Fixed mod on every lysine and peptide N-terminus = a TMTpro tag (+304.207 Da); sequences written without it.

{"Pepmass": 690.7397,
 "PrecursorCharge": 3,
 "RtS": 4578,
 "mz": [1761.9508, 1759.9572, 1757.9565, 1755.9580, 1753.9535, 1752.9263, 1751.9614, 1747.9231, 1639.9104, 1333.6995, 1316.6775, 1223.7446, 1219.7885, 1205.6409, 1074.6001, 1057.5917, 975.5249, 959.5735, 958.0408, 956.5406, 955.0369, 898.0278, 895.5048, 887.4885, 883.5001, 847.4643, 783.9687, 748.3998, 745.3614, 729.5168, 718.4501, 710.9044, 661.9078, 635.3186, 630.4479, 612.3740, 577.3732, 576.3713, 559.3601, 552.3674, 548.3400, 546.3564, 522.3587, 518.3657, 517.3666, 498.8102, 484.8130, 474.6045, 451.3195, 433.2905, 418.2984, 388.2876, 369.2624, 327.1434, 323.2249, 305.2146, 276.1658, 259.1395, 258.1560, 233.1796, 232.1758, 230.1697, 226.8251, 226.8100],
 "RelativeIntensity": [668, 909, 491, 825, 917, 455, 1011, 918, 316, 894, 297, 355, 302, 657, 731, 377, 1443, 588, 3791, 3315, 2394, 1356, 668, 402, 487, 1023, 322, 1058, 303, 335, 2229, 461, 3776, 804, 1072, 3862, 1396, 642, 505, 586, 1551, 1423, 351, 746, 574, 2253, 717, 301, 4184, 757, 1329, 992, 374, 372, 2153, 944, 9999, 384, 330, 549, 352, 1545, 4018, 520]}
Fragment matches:
276.1658 y2
635.3186 y5
748.3998 y6
847.4643 y7
975.5249 y8
1074.6001 y9
1205.6409 y10
1333.6995 y11
369.2624 b1^2
433.2905 b2^2
498.8102 b3^2
548.3400 b4^2
1223.7446 b5
612.3740 b5^2
661.9078 b6^2
718.4501 b7^2
783.9687 b8^2
898.0278 b10^2
258.1560 y2-H2O
259.1395 y2-NH3
1316.6775 y11-NH3
305.2146 intact tag
Call: KQMVQVIMLDTR
Assignment confidence: firm
Other possibilities: nothing close
Modifications: only the fixed ones
Intensity explained: 44%
Cleavages seen: 9 of 11
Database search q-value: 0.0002
Protein's organism: Bdellovibrio bacteriovorus
Measured neutral mass: 2069.197 Da
Order not shown by the fragments: L9-D10, T11-R12

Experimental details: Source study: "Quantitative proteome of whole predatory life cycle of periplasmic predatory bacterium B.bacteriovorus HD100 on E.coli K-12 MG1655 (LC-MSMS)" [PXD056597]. Origin (species): Bdellovibrio bacteriovorus HD100. Proteins were subjected to digestion with trypsin. Mass spectrometer: Orbitrap Fusion Lumos.